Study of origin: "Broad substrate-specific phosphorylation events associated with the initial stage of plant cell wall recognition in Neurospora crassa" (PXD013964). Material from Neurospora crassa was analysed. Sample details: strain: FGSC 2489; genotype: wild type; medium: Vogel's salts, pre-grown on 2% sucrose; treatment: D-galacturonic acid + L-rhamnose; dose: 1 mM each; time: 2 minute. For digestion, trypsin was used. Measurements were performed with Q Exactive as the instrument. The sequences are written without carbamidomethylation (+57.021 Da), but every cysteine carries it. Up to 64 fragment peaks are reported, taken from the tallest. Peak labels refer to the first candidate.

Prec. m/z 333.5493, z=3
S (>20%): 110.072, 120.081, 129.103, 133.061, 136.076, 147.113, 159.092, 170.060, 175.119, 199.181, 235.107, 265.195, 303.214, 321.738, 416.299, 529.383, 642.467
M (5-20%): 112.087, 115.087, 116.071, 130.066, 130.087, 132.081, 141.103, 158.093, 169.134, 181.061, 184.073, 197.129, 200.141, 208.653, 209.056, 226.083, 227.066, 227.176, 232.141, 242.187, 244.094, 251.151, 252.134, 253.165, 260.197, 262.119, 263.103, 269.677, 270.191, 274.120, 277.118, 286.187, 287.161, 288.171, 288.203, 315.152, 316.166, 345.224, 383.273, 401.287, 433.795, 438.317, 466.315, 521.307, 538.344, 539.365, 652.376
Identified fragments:
175.119	y1 +R
303.214	y2 +K
416.299	y3 +L
208.653	y3(2+)
529.383	y4 +L
265.195	y4(2+)
642.467	y5 +L
321.738	y5(2+)
244.094	b2 +DQ
158.093	y1-17
286.187	y2-17
200.141	y3-17(2+)
433.795	y7-17(2+)
226.083	b2-18
227.066	b2-17
112.087	immonium R-17
Peptide: DQLLLLKR (confidence 0.99)
PTMs: none; Elemental formula: C45H83N13O12; Monoisotopic mass: 997.6284 Da; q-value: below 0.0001; Protein: Uncharacterized protein (NCU08959, Q7S797); Residues: 26-33; Neutral mass: 997.626 Da; Order not fixed by the main ion series: D1-Q2